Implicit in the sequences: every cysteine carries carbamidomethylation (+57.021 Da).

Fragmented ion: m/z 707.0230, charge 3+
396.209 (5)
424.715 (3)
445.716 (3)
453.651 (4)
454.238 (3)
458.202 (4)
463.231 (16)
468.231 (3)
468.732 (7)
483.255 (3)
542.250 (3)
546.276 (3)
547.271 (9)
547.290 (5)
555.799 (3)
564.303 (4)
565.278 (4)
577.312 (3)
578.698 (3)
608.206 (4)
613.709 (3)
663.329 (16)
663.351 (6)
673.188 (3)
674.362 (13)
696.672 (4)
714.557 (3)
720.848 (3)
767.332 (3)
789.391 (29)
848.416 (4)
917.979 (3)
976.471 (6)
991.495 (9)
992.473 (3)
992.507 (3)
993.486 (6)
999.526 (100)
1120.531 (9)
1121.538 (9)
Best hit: HEPVTVQGSGQPLDPLM(+15.99)AAR [secure]
Molecular formula: C90H147N27O30S | Theoretical neutral mass: 2118.0528 Da | Explained intensity: 67% | Bond coverage: 11 of 19 | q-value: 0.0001 | Observed mass: 2118.047 Da
Labelled peaks:
396.209 (5) = b7++
424.715 (3) = b8++
445.716 (3) = none
453.651 (4) = none
454.238 (3) = none
458.202 (4) = none
463.231 (16) = b4
468.231 (3) = b9++
468.732 (7) = none
483.255 (3) = none
542.250 (3) = none
546.276 (3) = none
547.271 (9) = none
547.290 (5) = none
555.799 (3) = none
564.303 (4) = y10++
565.278 (4) = none
577.312 (3) = y5
578.698 (3) = none
608.206 (4) = none
613.709 (3) = none
663.329 (16) = none
663.351 (6) = b6
673.188 (3) = none
674.362 (13) = y6
696.672 (4) = none
714.557 (3) = none
720.848 (3) = none
767.332 (3) = none
789.391 (29) = y7
848.416 (4) = b8
917.979 (3) = y18-H2O++
976.471 (6) = none
991.495 (9) = y19++
992.473 (3) = b10
992.507 (3) = none
993.486 (6) = none
999.526 (100) = y9
1120.531 (9) = b11
1121.538 (9) = b11 iso1

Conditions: Taxon: Caulobacter vibrioides NA1000. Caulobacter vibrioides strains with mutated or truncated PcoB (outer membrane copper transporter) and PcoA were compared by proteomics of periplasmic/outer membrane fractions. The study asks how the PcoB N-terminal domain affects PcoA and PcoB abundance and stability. The sample: strain: NA1000; medium: PYE. The peptides result from digestion with trypsin. Tandem mass spectra were obtained on timsTOF Pro.